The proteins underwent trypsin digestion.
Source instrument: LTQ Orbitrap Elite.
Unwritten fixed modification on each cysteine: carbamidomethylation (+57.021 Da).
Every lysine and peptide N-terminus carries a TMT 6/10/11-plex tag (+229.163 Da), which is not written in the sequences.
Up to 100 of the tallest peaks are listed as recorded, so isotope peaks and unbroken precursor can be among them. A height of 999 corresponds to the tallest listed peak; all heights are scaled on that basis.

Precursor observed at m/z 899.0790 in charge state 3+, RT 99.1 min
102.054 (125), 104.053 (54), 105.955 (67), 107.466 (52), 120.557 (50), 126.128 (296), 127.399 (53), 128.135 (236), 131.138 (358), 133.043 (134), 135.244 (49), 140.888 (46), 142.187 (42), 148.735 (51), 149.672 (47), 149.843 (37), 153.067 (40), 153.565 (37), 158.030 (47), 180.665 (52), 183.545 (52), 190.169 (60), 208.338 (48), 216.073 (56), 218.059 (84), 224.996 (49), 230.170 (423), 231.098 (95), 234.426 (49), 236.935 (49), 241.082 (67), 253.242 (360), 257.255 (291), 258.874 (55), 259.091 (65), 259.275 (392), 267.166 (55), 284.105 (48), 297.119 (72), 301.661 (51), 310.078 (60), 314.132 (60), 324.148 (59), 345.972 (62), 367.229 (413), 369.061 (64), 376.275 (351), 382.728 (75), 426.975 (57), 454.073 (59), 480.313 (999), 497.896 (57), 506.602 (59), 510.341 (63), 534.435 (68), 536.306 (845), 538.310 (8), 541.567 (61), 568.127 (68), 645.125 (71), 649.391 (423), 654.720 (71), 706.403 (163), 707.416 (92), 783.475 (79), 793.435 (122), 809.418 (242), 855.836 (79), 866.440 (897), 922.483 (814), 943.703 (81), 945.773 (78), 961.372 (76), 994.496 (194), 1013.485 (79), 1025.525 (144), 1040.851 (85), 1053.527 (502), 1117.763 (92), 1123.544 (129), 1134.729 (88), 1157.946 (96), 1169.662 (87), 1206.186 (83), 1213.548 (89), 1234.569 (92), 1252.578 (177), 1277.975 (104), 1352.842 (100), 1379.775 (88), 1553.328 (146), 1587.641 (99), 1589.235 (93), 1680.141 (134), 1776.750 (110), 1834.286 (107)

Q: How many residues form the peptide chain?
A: The peptide has 18 residues.

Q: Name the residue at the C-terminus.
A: Lysine, K.

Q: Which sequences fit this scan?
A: HLPESEMCTEEEQGCICK - confident

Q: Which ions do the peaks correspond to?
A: 376.275 is y1 | 536.306 is y2 | 649.391 is y3 | 809.418 is y4 | 866.440 is y5 | 994.496 is y6 | 1123.544 is y7 | 1252.578 is y8 | 367.229 is b1 | 480.313 is b2 | 706.403 is b4 | 793.435 is b5 | 922.483 is b6 | 1053.527 is b7 | 1213.548 is b8 | 1234.569 is y8-H2O | 1025.525 is a7 | 218.059 is internal-GC | 231.098 is internal-TE | 241.082 is internal-EE-H2O | 259.091 is internal-EE | 314.132 is internal-PES | 102.054 is E immonium | 104.053 is M immonium | 133.043 is C(cam) immonium | 230.170 is intact tag | 126.128 is tag reporter | 128.135 is tag reporter | 131.138 is tag reporter

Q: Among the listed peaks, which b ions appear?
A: b1, b2, b4, b5, b6, b7 and b8.

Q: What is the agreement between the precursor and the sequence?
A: The m/z calculates to 899.0794, so the error is -0.4 ppm.

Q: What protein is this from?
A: Uncharacterized protein (MGAL_10B030373, A0A8B6DR16), residues 1844 to 1861.

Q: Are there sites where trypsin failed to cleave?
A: None were missed.